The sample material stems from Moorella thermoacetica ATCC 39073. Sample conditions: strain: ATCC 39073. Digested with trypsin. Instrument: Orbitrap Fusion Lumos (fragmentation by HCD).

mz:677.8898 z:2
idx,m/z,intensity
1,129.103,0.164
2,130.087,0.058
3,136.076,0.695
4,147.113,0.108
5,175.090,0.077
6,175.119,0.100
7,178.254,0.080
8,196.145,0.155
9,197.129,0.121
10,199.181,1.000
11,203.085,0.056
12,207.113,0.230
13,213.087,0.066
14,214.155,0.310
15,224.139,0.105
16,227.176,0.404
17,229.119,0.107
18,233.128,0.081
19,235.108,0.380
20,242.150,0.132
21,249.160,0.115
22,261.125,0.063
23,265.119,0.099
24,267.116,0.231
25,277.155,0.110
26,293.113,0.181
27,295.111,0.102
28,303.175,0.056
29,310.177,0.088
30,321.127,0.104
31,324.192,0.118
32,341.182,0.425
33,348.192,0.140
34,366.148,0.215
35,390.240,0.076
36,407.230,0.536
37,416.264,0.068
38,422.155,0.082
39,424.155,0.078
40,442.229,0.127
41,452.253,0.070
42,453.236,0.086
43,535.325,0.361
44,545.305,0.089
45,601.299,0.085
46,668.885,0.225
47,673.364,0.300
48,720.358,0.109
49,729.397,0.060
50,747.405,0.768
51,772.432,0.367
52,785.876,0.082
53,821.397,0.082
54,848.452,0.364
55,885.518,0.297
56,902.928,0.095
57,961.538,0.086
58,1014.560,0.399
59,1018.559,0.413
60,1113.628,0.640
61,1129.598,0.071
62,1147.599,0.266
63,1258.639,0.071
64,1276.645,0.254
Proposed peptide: QIVELVQEIQR
Probability: 99%
Molecular formula: C59H103N17O19
Precursor mass error: +2.5 ppm
Bond coverage: 9 of 10
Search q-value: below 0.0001
Precursor neutral mass: 1353.765 Da
Order not shown by the fragments: Q1-I2
Assignments:
  1113.628 y9
  1014.560 y8
  772.432 y6
  214.155 a2
  673.364 y5
  885.518 y7
  668.885 precursor-H2O(2+)
  242.150 b2
  324.192 b3-NH3
  224.139 b2-H2O
  175.119 y1
  545.305 y4
  453.236 b4-NH3
  452.253 b4-H2O
  416.264 y3
  303.175 y2
Another precursor seems to contribute: ILYAMYEEGLTPDKPYK [z=3] - y1 147.113, b2 227.176, y2 310.177, b3 390.240, y3 407.230, y4 535.325, y6 747.405, y7 848.452, y8 961.538, y9 1018.559, y10 1147.599, y11 1276.645